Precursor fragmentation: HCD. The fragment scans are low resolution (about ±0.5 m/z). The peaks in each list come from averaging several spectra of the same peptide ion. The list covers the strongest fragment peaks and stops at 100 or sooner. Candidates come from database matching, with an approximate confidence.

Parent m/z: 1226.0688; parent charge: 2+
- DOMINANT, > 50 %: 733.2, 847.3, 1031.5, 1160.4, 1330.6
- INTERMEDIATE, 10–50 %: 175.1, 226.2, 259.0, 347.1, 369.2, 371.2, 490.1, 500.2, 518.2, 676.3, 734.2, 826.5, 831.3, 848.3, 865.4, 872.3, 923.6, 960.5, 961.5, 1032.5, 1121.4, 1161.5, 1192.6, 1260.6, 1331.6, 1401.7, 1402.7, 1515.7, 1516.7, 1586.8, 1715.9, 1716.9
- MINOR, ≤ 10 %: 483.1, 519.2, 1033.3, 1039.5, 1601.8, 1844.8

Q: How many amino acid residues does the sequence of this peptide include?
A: Residues: 24.

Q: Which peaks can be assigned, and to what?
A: 175.1 -> y1, 347.1 -> y3, 518.2 -> b5-H2O, 519.2 -> b5-H2O iso1, 676.3 -> y6, 733.2 -> y7, 734.2 -> y7 iso1, 847.3 -> y8, 848.3 -> y8 iso1, 865.4 -> b8, 960.5 -> y9, 961.5 -> y9 iso1, 1031.5 -> y10, 1032.5 -> y10 iso1, 1121.4 -> b11, 1160.4 -> y11, 1161.5 -> y11 iso1, 1192.6 -> b12, 1330.6 -> y13, 1331.6 -> y13 iso1, 1401.7 -> y14, 1402.7 -> y14 iso1, 1515.7 -> y15, 1516.7 -> y15 iso1, 1586.8 -> y16, 1715.9 -> y17, 1716.9 -> y17 iso1, 1844.8 -> y18

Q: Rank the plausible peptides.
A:
  VTM[+15.9949]STAEEANAAVEALNGTEVGDR, probability 0.99

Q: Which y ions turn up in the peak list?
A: y1, y3, y6, y7, y8, y9, y10, y11, y13, y14, y15, y16, y17 and y18.